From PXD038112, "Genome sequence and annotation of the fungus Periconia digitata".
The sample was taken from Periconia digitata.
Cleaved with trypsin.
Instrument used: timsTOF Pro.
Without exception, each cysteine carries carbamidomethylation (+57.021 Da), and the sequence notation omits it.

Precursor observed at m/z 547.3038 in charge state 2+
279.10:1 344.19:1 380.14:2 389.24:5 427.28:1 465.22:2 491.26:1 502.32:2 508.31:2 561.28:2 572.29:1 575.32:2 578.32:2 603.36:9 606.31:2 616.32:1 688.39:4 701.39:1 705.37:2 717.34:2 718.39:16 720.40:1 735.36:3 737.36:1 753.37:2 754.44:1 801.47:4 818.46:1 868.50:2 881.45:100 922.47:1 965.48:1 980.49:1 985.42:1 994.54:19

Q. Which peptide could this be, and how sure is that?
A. VIYDTLLEK
Estimated confidence: 99%
Could also be: nothing close

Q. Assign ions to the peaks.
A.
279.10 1 unknown
344.19 1 unknown
380.14 2 YDT internal
389.24 5 y3
427.28 1 unknown
465.22 2 unknown
491.26 1 b4
502.32 2 y4
508.31 2 unknown
561.28 2 unknown
572.29 1 unknown
575.32 2 unknown
578.32 2 unknown
603.36 9 y5
606.31 2 unknown
616.32 1 unknown
688.39 4 unknown
701.39 1 unknown
705.37 2 b6
717.34 2 unknown
718.39 16 y6
720.40 1 unknown
735.36 3 unknown
737.36 1 unknown
753.37 2 unknown
754.44 1 unknown
801.47 4 unknown
818.46 1 b7
868.50 2 unknown
881.45 100 y7
922.47 1 unknown
965.48 1 unknown
980.49 1 unknown
985.42 1 unknown
994.54 19 y8

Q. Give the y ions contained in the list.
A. y3, y4, y5, y6, y7 and y8.

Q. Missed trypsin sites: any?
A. None were missed.